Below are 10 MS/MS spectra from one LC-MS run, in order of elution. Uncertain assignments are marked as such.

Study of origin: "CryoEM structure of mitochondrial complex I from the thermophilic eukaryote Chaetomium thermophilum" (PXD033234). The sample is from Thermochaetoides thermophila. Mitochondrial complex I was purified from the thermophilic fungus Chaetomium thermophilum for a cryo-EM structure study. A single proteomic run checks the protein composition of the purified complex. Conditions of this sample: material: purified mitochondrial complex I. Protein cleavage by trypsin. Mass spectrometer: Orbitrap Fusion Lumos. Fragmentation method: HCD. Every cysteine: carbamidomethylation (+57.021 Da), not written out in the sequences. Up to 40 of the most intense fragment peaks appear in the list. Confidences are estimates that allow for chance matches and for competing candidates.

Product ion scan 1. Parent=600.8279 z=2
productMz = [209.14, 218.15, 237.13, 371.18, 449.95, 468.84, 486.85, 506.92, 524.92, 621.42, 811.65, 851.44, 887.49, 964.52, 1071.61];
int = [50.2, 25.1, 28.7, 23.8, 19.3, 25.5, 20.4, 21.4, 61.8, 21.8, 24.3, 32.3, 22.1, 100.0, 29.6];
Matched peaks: {"y7": 851.44, "y8": 964.52, "b2": 237.13, "a2": 209.14}
Proposed sequence: HVLAGQEKYR
Estimated probability: 60%
Precursor neutral mass: 1199.641 Da

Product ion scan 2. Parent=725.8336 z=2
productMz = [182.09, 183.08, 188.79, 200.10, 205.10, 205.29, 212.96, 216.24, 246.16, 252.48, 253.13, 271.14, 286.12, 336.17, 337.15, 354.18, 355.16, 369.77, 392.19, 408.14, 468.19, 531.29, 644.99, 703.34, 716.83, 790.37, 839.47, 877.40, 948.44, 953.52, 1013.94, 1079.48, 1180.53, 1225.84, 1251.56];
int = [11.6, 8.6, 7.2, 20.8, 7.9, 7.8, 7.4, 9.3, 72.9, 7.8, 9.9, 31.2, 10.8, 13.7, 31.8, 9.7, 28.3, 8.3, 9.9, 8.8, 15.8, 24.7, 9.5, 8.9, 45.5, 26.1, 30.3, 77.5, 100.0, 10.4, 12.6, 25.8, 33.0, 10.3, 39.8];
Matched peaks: no assignments
Proposed sequence: unassigned
Precursor neutral mass: 1449.653 Da

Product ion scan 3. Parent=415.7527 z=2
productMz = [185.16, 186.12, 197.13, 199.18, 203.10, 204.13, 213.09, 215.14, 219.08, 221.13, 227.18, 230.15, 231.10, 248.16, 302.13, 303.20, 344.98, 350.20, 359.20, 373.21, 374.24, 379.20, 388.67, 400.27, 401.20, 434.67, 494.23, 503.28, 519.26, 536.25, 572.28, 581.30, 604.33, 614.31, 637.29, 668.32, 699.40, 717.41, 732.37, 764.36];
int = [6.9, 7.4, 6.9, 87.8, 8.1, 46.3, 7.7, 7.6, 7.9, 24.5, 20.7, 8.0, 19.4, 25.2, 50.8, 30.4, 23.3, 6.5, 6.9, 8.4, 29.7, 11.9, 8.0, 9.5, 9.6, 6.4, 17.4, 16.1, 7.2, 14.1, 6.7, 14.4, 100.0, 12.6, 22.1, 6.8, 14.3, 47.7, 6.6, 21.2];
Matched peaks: {"y2": 204.13, "y3": 303.20, "y4": 374.24, "y5": 503.28, "y6": 604.33, "y7": 717.41, "b2": 227.18, "y2-H2O": 186.12, "y7-H2O": 699.40, "y7-H2O^2": 350.20, "a2": 199.18, "internal LT-H2O": 197.13, "internal TE-CO": 203.10, "internal TE-H2O": 213.09, "internal LT": 215.14, "internal TE": 231.10, "internal TEA": 302.13, "internal TEAV": 401.20}
Proposed sequence: ILTEAVGK
Estimated probability: 98%
Mods: none; Calculated mass: 829.4909 Da; Share of listed intensity explained: 65%; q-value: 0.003; Precursor neutral mass: 829.491 Da

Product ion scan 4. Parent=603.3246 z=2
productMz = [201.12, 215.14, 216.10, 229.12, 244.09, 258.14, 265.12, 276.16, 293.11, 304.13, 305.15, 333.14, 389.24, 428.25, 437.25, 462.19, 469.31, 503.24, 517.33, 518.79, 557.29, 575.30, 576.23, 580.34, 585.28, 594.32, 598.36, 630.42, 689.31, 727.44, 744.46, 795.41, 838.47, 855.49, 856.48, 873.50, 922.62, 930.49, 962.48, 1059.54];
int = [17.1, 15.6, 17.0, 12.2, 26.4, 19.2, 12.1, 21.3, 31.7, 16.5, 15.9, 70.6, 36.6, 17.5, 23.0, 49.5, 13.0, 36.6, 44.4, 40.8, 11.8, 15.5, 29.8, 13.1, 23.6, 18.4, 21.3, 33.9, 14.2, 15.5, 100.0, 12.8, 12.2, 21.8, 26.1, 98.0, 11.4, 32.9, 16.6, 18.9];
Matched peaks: no assignments
Proposed sequence: unknown
Precursor neutral mass: 1204.635 Da

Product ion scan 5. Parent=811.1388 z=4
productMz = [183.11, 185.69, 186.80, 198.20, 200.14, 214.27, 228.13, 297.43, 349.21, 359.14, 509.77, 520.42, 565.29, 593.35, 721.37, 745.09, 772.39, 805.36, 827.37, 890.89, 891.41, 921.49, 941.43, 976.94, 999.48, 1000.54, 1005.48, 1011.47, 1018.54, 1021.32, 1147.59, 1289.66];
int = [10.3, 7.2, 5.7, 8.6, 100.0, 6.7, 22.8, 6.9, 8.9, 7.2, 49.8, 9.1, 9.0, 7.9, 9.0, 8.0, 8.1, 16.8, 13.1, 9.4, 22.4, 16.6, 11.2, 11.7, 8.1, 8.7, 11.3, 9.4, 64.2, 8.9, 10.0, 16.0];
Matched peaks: no assignments
Proposed sequence: no reliable match
Precursor neutral mass: 3240.526 Da

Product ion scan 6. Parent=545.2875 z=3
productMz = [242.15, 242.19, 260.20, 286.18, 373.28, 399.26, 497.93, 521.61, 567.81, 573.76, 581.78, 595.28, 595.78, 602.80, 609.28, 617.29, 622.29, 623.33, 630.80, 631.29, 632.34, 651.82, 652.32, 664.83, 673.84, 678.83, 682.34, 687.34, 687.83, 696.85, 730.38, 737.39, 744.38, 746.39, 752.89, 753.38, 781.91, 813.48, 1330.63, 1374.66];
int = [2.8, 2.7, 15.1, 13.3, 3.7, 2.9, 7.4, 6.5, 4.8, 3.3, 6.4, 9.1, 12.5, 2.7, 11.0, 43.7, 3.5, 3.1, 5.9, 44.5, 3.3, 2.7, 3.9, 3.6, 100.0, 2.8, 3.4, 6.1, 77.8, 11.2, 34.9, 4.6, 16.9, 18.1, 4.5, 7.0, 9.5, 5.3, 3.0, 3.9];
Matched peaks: no assignments
Proposed sequence: unassigned
Precursor neutral mass: 1632.841 Da

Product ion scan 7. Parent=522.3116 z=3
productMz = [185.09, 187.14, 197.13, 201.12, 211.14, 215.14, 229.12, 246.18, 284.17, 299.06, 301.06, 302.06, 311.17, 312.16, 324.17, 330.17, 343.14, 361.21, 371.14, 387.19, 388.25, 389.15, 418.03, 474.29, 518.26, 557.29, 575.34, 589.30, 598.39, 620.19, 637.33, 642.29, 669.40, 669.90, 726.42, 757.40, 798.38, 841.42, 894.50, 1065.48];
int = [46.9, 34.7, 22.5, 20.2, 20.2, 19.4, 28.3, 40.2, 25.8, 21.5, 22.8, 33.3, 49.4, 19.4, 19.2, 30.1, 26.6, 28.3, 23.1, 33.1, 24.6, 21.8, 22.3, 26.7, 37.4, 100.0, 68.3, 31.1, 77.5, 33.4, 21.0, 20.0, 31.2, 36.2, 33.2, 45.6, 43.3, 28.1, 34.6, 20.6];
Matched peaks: {"y4": 388.25, "y6": 598.39, "y12^2": 669.40, "y13^2": 726.42, "b6": 757.40, "y2-NH3": 201.12, "y12^2 13C": 669.90}
Proposed sequence: LNFRPEPLPLIGAK
Estimated probability: 90%
Mods: none; Calculated mass: 1563.9137 Da; Share of listed intensity explained: 20%; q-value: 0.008; Precursor neutral mass: 1563.913 Da
Likely also present: EMGAVPGVGLD (2+), giving b4 389.15, y6 557.29, b7 642.29, b9 798.38

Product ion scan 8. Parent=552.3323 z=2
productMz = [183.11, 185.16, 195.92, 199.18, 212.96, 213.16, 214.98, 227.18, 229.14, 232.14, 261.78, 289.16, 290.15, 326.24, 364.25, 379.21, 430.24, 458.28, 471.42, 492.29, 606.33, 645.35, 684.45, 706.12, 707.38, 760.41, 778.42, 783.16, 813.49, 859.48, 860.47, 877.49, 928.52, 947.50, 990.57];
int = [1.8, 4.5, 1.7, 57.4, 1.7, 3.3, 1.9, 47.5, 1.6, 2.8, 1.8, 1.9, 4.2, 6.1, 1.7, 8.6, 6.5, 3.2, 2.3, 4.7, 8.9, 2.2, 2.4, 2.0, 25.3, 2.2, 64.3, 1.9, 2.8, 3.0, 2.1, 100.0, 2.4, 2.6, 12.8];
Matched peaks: no assignments
Proposed sequence: unidentified
Precursor neutral mass: 1102.650 Da

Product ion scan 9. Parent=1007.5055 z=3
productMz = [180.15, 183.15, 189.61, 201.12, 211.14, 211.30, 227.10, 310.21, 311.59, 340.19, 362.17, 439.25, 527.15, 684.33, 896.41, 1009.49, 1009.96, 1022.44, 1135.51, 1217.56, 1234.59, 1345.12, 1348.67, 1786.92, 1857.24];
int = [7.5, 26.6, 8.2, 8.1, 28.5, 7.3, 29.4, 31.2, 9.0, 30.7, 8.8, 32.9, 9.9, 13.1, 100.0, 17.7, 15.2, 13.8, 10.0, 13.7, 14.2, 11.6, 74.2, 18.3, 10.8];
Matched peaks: no assignments
Proposed sequence: unassigned
Precursor neutral mass: 3019.495 Da

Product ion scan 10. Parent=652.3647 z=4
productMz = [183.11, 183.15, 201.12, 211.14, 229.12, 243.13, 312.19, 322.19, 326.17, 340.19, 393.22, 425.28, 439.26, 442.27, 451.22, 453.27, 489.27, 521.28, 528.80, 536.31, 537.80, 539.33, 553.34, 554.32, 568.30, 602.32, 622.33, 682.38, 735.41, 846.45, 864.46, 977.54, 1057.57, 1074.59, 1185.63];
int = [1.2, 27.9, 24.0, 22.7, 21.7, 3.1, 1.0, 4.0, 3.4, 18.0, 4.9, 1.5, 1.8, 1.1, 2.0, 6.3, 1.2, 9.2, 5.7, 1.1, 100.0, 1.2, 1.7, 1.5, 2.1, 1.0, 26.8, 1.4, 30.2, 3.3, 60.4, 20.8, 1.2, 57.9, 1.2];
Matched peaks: no assignments
Proposed sequence: none found
Precursor neutral mass: 2605.430 Da